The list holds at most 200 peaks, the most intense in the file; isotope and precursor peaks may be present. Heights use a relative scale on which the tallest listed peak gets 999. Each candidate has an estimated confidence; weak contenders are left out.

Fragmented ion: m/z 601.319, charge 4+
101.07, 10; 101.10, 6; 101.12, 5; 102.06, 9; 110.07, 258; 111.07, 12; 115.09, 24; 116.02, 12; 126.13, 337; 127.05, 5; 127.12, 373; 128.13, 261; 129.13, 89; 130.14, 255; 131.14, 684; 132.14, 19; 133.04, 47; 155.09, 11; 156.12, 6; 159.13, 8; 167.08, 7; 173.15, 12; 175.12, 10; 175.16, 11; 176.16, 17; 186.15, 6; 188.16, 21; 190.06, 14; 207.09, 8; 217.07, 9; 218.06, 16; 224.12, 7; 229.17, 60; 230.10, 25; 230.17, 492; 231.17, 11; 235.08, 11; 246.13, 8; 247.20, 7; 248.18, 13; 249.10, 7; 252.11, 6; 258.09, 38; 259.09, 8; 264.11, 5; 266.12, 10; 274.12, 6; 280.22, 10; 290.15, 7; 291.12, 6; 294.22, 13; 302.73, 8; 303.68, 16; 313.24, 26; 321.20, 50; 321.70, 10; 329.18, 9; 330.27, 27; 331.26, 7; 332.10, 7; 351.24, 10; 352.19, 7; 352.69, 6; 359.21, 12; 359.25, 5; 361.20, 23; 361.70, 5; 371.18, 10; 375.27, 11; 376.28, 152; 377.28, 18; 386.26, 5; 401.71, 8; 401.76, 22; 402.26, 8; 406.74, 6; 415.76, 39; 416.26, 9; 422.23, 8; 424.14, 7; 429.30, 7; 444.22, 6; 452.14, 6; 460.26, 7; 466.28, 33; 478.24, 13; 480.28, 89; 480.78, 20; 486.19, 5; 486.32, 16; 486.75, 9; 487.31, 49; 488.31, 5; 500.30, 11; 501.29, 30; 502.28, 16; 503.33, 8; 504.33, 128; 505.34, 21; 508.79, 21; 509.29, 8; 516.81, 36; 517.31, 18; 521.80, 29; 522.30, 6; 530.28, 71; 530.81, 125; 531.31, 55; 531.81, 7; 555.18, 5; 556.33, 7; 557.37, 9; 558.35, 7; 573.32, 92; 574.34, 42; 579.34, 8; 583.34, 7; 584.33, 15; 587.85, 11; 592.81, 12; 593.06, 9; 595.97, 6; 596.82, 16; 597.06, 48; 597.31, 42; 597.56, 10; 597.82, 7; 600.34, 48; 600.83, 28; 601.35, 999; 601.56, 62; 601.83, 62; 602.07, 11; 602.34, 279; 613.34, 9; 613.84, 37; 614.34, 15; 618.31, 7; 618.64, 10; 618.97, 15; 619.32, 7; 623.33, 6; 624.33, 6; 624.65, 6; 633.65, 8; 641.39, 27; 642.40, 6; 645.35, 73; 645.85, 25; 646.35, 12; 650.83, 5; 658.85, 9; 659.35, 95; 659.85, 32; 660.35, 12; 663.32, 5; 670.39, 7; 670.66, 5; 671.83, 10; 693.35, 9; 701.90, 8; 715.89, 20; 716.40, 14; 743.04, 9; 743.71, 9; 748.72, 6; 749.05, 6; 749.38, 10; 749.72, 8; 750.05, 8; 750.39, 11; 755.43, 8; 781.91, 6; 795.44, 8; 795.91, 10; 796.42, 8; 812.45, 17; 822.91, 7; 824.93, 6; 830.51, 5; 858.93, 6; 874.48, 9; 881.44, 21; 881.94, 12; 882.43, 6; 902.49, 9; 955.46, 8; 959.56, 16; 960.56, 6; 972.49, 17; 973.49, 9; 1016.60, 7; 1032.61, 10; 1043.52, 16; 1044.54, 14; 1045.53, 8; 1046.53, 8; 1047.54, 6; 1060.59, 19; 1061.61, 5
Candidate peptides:
1. [+229.1629]-K[+229.1629]NEETPC[+57.0215]IC[+57.0215]GNHQK[+229.1629] (prob. 99%)
Elemental formula: C92[13C]12H171N26[15N]3O31S2
Cleavages seen: 13 of 13
Source protein: Pregnancy zone protein-like (LOC611458, A0A8P0NTM6)
Organism: Canis lupus
Measured neutral mass: 2401.247 Da
Interpreted peaks: imm Q (101.07) | imm E (102.06) | imm H (110.07) | imm H 13C (111.07) | tag reporter (126.13) | tag reporter (127.12) | tag reporter (128.13) | tag reporter (129.13) | tag reporter (130.14) | tag reporter (131.14) | tag reporter 13C (132.14) | imm C(cam) (133.04) | int. NH-CO (224.12) | int. PC[+57.0215]-CO (230.10) | cleaved tag (230.17) | cleaved tag 13C (231.17) | int. C[+57.0215]I-CO (246.13) | int. NH (252.11) | int. PC[+57.0215] (258.09) | int. EE (259.09) | int. HQ (266.12) | int. C[+57.0215]I (274.12) | b1++ (294.22) | y3++ (321.20) | y3++ 13C (321.70) | int. C[+57.0215]GN (332.10) | b2++ (351.24) | y1-NH3 (359.25) | int. PC[+57.0215]I (371.18) | y1 (376.28) | y1 13C (377.28) | y5++ (406.74) | b3++ (415.76) | b3++ 13C (416.26) | y6-NH3++ (478.24) | b4++ (480.28) | b4++ 13C (480.78) | y2-H2O (486.32) | y6++ (486.75) | y2-NH3 (487.31) | y2-NH3 13C (488.31) | y2 (504.33) | y2 13C (505.34) | b5-H2O++ (521.80) | b5-H2O++ 13C (522.30) | b5++ (530.81) | b5++ 13C (531.31) | b5++ 13C2 (531.81) | b6++ (579.34) | parent-H2O++++ (596.82) | parent-NH3++++ (597.06) | parent-NH3++++ 13C (597.31) | parent-NH3++++ 13C2 (597.56) | b12+++ (633.65) | y3 (641.39) | y3 13C (642.40) | b7-NH3++ (650.83) | b7++ (659.35) | b7++ 13C (659.85) | b7++ 13C2 (660.35) | y9-NH3++ (663.32) | y9++ (671.83) | b8++ (715.89) | b8++ 13C (716.40) | y4 (755.43) | y5-NH3 (795.44) | b9++ (795.91) | b9++ 13C (796.42) | y5 (812.45) | b3 (830.51) | b11++ (881.44) | b11++ 13C (881.94) | y6-NH3 (955.46) | b4 (959.56) | b4 13C (960.56) | y6 (972.49) | y6 13C (973.49)

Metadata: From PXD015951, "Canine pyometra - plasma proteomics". The sample originates from Canis lupus familiaris. Experimental condition: material: blood plasma. Cleaved with trypsin. MS instrument: Q Exactive Plus.